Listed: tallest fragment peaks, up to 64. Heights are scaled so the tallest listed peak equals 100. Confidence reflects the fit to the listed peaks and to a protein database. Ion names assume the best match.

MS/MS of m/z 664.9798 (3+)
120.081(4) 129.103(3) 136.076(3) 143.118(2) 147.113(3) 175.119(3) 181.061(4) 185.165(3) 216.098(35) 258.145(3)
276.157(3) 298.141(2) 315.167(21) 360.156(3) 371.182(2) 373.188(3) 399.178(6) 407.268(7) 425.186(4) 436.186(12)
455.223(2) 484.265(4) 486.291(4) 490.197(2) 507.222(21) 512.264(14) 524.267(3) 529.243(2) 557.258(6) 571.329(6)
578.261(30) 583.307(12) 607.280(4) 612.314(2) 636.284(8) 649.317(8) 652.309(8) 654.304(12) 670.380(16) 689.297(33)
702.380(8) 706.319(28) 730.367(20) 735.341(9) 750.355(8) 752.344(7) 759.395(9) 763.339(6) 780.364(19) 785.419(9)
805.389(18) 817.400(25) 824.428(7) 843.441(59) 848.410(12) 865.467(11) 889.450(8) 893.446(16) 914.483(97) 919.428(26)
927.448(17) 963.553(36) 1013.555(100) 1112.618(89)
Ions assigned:
147.113 y1 +K
276.157 y2 +E
436.186 y3 +C[Carbamidomethyl]
507.222 y4 +A
578.261 y5 +A
706.319 y6 +Q
805.389 y7 +V
919.428 y8 +N
399.178 b4
512.264 b5 +I
583.307 b6 +A
730.367 b7 +F
129.103 y1-H2O
258.145 y2-H2O
490.197 y4-NH3
689.297 y6-NH3
927.448 b9-H2O
529.243 b10-NH3++
735.341 b14-NH3++
371.182 a4
484.265 a5
120.081 immonium F
Candidate: GFGHIAFNTENVQAAC[Carbamidomethyl]EK, 99%
Calculated monoisotopic mass: 1991.9160 Da
Precursor mass error: +0.8 ppm
Bonds covered: 12 of 17
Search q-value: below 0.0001
Order taken from the database: G1-H4, N8-E10

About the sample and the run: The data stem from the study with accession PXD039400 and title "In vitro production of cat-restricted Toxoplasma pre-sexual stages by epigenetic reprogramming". Species listed for the study: Homo sapiens and Toxoplasma gondii RH. Digestion was done with trypsin. Data were collected on Q Exactive HF.